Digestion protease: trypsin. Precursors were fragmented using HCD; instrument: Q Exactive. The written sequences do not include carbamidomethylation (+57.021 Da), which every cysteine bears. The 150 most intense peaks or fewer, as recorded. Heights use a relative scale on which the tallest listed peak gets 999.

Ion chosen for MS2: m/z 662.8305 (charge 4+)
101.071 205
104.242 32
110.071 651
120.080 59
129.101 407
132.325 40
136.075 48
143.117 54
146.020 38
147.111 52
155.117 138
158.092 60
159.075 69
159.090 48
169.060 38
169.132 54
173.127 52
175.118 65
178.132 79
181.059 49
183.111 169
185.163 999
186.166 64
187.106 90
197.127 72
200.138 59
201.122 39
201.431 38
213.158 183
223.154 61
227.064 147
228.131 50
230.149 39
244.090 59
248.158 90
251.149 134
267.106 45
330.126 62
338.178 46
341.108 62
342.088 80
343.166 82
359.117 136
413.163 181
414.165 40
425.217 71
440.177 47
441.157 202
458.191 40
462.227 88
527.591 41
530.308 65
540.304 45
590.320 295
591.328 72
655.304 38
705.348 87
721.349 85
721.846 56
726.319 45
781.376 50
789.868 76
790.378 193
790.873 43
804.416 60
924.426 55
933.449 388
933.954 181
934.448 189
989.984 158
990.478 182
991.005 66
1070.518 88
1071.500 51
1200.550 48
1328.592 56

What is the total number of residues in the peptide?
Length: 23 residues.

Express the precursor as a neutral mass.
With 1.00728 as the proton mass, (m/z − 1.00728) × 4 = 2647.293 Da.

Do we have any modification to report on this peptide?
Nope.

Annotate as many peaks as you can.
147.111 -> y(1), 248.158 -> y(2), 590.320 -> y(5), 705.348 -> y(6), 804.416 -> y(7), 933.449 -> y(8), 1070.518 -> y(9), 1328.592 -> y(11), 721.349 -> y(12)^2, 789.868 -> y(13)^2, 989.984 -> y(17)^2, 213.158 -> b(2), 129.101 -> y(1)-H2O, 230.149 -> y(2)-H2O, 924.426 -> y(16)-H2O^2, 781.376 -> b(14)-NH3^2, 185.163 -> a(2), 173.127 -> internal LS-CO, 183.111 -> internal LS-H2O, 200.138 -> internal VQ-CO, 201.122 -> internal LS, 223.154 -> internal IH-CO, 228.131 -> internal VQ, 244.090 -> internal QD, 251.149 -> internal IH, 267.106 -> internal EH, 330.126 -> internal DDV, 338.178 -> internal SIH, 359.117 -> internal QDD, 101.071 -> Q immonium, 110.071 -> H immonium, 186.166 -> a(2) 13C, 591.328 -> y(5) 13C, 721.846 -> y(12)^2 13C, 934.448 -> y(8) 13C, 990.478 -> y(17)^2 13C

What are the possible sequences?
LVQDDVLSSIHIEEHEVDARDTK 99%

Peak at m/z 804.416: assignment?
The signal at m/z 804.416 is annotated y(7): the last 7 residues (VDARDTK), charge 1+.

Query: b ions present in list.
b2.